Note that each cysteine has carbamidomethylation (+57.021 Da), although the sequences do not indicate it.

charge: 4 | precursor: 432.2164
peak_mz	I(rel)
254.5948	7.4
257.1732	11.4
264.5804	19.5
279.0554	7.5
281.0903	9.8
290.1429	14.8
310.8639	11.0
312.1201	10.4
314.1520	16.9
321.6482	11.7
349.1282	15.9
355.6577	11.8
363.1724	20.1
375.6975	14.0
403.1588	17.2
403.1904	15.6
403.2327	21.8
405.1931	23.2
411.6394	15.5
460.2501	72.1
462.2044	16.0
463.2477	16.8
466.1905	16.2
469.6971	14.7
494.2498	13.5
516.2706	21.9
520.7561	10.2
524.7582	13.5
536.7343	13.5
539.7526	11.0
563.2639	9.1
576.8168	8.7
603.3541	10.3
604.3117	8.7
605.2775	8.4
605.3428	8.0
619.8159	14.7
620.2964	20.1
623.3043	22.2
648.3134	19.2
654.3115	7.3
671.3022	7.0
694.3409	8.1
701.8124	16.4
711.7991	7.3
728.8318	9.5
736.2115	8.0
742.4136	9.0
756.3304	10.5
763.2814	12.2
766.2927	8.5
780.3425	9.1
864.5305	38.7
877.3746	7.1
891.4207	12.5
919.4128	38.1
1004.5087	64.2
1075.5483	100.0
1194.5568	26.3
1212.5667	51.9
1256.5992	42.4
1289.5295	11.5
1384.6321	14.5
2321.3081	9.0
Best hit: IINEPTAAAIAYGLDR, carrying a potassium ion in place of a proton (+37.956 Da) at an undetermined site
Posterior probability: 40%
Precursor neutral mass: 1724.836 Da
Annotation: 460.2501 y4, 919.4128 b9, 623.3043 y5, 403.2327 y3, 290.1429 y2, 891.4207 a9, 605.2775 b5, 694.3409 y6

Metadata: The sample is from Homo sapiens. Sample details: strain: Caco-2; material: cells. Proteins were digested with trypsin. Recorded on Q Exactive. Multiply charged fragments may be listed at their singly charged m/z, since the data were charge-deconvoluted.